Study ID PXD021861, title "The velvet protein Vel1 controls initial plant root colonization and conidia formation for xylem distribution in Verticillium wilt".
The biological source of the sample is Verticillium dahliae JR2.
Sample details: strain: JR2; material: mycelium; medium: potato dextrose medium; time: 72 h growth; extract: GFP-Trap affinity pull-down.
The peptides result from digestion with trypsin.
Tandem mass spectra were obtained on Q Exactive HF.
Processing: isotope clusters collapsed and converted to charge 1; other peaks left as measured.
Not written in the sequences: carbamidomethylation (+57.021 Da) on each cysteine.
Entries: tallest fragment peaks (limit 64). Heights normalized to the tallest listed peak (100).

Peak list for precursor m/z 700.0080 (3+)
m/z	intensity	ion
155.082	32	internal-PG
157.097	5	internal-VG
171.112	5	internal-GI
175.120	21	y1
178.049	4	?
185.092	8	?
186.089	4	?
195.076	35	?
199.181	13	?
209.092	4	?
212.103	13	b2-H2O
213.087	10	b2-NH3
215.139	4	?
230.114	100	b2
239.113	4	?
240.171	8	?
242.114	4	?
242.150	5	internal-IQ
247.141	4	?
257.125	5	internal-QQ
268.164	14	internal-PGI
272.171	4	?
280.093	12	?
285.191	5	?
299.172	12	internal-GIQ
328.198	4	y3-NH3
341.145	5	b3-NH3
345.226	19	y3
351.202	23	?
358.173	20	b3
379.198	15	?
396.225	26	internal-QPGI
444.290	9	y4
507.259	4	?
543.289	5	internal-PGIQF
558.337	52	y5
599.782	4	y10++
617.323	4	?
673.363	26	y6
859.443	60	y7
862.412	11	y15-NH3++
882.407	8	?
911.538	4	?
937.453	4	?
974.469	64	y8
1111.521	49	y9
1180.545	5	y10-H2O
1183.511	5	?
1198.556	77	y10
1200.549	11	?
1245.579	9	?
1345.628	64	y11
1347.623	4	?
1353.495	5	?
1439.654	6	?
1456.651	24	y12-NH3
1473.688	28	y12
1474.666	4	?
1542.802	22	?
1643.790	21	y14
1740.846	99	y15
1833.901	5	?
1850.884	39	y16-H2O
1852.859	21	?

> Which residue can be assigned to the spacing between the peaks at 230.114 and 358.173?
The gap comes to 128.059. The residue that fits is glutamine (Q), residue mass 128.059.

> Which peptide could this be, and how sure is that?
TQQPGIQFSHDWDNVGLR
Conf.: very strong